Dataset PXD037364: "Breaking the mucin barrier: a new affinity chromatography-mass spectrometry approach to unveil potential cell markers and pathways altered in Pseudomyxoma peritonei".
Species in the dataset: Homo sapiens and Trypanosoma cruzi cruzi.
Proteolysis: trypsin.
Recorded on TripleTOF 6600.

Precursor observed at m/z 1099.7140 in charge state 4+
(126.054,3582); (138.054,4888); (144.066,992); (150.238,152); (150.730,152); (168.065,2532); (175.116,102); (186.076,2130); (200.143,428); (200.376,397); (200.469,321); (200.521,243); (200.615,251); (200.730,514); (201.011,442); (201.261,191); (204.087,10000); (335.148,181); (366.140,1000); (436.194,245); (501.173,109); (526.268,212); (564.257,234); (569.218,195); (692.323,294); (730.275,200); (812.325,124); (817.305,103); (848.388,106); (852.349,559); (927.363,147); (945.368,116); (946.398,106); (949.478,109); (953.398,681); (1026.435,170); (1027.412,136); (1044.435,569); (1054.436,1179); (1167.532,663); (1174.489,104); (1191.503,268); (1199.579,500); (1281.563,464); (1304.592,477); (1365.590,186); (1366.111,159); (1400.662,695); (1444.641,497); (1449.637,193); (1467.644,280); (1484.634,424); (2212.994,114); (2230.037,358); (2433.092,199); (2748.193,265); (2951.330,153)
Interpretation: DVGSC[+57.0215]PNSQVFLYNLTTC[+57.0215]QQTC[+57.0215]R carrying about 1648 Da of N-glycan of unsettled composition [90%]
Precursor neutral mass: 4394.827 Da
Marked peaks: 138.054 (HexNAc fragment oxonium); 144.066 (HexNAc fragment oxonium); 168.065 (HexNAc-2H2O oxonium); 175.116 (y1); 186.076 (HexNAc-H2O oxonium); 204.087 (HexNAc oxonium); 335.148 (y2); 366.140 (HexHexNAc oxonium); 436.194 (y3); 501.173 (b5-H2O); 564.257 (y4); 692.323 (y5); 730.275 (b7); 817.305 (b8); 852.349 (y6); 927.363 (b9-H2O); 945.368 (b9); 953.398 (y7); 1026.435 (b10-H2O); 1027.412 (b10-NH3); 1044.435 (b10); 1054.436 (y8); 1167.532 (y9); 1174.489 (b11-NH3); 1191.503 (b11); 1281.563 (y10); 1304.592 (b12); 1444.641 (y11); 1449.637 (b13-H2O); 1467.644 (b13); 2212.994 (y18-NH3); 2230.037 (y18); 2748.193 (Y0); 2951.330 (Y1)